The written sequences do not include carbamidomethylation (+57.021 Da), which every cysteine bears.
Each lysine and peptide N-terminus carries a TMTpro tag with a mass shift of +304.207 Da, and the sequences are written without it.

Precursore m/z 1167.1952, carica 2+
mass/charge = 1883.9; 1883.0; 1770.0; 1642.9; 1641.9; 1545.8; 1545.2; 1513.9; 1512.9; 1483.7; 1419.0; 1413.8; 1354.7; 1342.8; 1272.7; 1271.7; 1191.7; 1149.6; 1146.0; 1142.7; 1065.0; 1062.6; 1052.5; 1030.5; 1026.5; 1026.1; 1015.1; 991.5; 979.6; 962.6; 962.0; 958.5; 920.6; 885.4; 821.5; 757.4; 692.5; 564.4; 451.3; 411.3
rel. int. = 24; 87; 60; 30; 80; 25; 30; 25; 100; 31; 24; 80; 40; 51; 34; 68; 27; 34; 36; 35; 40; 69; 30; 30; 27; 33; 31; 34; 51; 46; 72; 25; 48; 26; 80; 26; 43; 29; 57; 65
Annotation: 1512.9 (b8); 1883.0 (b11); 1641.9 (b9); 821.5 (y4); 1413.8 (b7); 1062.6 (y7); 1271.7 (b5); 1770.0 (b10); 451.3 (y1); 1342.8 (b6); 979.6 (b3); 920.6 (y5); 962.6 (b3-NH3); 692.5 (y3); 1354.7 (y9); 1142.7 (b4); 991.5 (y6); 1272.7 (b5 iso1); 1483.7 (y10); 1642.9 (b9 iso1); 564.4 (y2); 1191.7 (y8); 757.4 (b8²⁺); 885.4 (b10²⁺); 1513.9 (b8 iso1); 958.5 (y11²⁺); 1883.9 (b11 iso1)
Ranking:
- LKEYEAAVEQLK, very high
Molecular formula: C88[13C]21H180N18[15N]6O30
Precursor error: -2.8 ppm
Intensity explained: 73%
Backbone bonds with an ion: 11 of 11
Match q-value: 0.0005
Measured neutral mass: 2332.376 Da

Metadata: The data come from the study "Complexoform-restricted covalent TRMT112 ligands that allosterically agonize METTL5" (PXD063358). Organism: Homo sapiens. Digestion enzyme: trypsin. Tandem mass spectra were obtained by CID. Low-resolution MS/MS; allow 0.5 m/z on fragment masses.